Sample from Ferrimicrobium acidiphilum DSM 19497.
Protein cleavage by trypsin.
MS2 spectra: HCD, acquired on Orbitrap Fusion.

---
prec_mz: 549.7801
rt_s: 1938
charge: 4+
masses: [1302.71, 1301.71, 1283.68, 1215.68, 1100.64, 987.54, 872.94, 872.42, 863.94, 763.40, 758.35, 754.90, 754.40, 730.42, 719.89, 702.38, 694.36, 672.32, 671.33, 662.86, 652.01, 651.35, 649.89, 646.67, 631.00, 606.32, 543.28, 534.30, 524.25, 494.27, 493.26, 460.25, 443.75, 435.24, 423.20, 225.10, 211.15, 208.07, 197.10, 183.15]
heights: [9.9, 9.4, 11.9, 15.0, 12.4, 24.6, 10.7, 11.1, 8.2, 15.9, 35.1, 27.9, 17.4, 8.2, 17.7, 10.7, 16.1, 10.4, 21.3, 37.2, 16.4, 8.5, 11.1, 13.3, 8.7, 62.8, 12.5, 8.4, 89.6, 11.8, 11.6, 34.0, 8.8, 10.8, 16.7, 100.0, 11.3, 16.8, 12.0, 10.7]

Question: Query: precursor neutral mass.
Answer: Mass (neutral) 2195.091 Da, computed as (m/z − 1.00728) × 4.

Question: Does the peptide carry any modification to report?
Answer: Modified: yes (oxidation on M17).

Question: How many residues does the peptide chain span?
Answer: Residue count: 19.

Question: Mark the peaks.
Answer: 423.20 is y3+ +M(ox)TR, 524.25 is y4+ +T, 671.33 is y5+ +F, 758.35 is y6+ +S, 225.10 is b2+ +SH, 435.24 is b4+ +PI, 534.30 is b5+ +V, 606.32 is b11++, 662.86 is b12++ +I, 719.89 is b13++ +N, 763.40 is b14++ +S, 460.25 is y4-CH4SO+, 754.40 is b14-H2O++, 754.90 is b14-NH3++, 197.10 is a2+, 183.15 is int(PI-CO), 211.15 is int(PI)

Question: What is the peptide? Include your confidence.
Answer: SHPIVQGQHININSFTM(ox)TR
P(correct): 0.99